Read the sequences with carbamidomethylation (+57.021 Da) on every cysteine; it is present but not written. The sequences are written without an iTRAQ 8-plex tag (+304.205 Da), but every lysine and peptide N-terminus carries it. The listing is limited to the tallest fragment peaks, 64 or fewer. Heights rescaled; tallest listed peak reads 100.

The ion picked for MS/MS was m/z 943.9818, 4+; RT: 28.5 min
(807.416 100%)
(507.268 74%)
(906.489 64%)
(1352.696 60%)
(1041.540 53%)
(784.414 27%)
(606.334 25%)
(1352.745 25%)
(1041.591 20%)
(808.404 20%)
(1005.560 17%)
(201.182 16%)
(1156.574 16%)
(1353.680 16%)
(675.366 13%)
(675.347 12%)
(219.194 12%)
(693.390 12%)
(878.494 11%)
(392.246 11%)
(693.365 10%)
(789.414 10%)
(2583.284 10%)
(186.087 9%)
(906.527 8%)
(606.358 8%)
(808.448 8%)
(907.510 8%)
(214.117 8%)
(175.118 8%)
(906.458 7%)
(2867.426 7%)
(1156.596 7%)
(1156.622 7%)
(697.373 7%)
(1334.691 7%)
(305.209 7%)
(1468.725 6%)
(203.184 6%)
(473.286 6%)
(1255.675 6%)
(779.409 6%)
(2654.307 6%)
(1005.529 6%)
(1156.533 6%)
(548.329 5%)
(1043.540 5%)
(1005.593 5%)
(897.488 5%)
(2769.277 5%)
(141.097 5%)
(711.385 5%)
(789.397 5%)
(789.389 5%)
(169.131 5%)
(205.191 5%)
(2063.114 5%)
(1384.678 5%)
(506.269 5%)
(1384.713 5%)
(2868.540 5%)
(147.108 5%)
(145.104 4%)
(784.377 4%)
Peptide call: SDVSNVVNADEFEYKDPVDGSISSHQGIR
Estimated confidence: confident
Modifications: only the fixed ones | Molecular formula: C148[13C]14H254N44[15N]2O57 | Precursor error: +4.8 ppm | Matched intensity: 65% | Backbone bonds with an ion: 18 of 28 | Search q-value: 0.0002 | Protein: phosphoglucomutase (alpha-D-glucose-1,6-bisphosphate-dependent) (Ahy_A05g022320, A0A444Z2W0) | Organism: Arachis hypogaea
Explained peaks: b_5 807.416, b_2 507.268, b_6 906.489, y_13 1352.696, y_10 1041.540, y_7 784.414, b_3 606.334, b_7 1005.560, y_11 1156.574, b_4-H2O 675.366, a_6 878.494, b_1 392.246, b_4 693.365, y_20 2583.284, int. NA 186.087, int. YKDP 808.448, int. NV 214.117, y_1 175.118, y_23 2867.426, y_6 697.373, y_13-H2O 1334.691, y_4 473.286, y_21 2654.307, y_8 897.488, b_5-H2O 789.397, y_16 2063.114, y_22²⁺ 1384.678

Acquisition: Species sampled: Arachis hypogaea. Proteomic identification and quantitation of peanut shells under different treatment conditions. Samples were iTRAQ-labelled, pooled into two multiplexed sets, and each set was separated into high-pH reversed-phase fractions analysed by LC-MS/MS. Sample details: run type: fraction series; material: shell; extract: high-pH reversed-phase peptide fraction; itraq channels: mixed treatment conditions. Proteolytic enzyme: trypsin. Instrument of acquisition: TripleTOF 5600.